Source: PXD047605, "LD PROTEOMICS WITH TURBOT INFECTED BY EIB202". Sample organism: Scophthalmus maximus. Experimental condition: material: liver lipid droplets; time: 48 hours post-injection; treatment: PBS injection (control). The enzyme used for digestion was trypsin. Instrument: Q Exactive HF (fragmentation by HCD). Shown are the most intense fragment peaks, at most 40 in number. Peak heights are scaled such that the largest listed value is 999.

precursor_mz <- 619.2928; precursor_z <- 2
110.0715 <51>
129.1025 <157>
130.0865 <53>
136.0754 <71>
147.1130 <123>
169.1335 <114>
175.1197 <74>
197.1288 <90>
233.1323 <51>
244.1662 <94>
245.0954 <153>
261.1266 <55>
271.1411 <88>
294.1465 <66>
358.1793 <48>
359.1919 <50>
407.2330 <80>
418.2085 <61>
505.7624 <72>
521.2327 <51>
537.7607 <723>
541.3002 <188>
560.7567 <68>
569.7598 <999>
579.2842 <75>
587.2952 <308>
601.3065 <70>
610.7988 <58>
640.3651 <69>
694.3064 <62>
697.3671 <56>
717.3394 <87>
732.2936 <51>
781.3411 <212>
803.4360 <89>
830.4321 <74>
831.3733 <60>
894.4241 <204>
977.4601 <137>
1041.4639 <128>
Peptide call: VPM[Oxidation]LSDGDLM[Oxidation]K (confidence 99%)
PTMs: oxidation on M3 and oxidation on M10 | Formula: C51H88N12O19S2 | Intensity explained: 77% | Protein match: Dehydrogenase/reductase 9 (DHRS9, A0A2U9AVC4) | Location: 254-264 | Species: Scophthalmus maximus
Fragment ions: 569.7598 [y10^2] | 537.7607 [y10-64^2] | 587.2952 [precursor-64^2] | 781.3411 [y7] | 894.4241 [y8] | 129.1025 [y1-18] | 245.0954 [int(PM[Oxidation])] | 977.4601 [y9-64] | 1041.4639 [y9] | 147.1130 [y1] | 169.1335 [a2] | 197.1288 [b2] | 717.3394 [y7-64] | 407.2330 [y3] | 579.2842 [y5] | 830.4321 [y8-64] | 560.7567 [y10-18^2] | 294.1465 [y2] | 694.3064 [y6] | 261.1266 [int(M[Oxidation]L)] | 130.0865 [y1-17] | 521.2327 [y9^2] | 233.1323 [int(M[Oxidation]L-28)] | 358.1793 [int(PM[Oxidation]L)]
Probably mixed in: VGNYYVPAEPK (2+), giving 244.1662 [y2] | 271.1411 [b3] | 541.3002 [y5] | 640.3651 [y6] | 803.4360 [y7]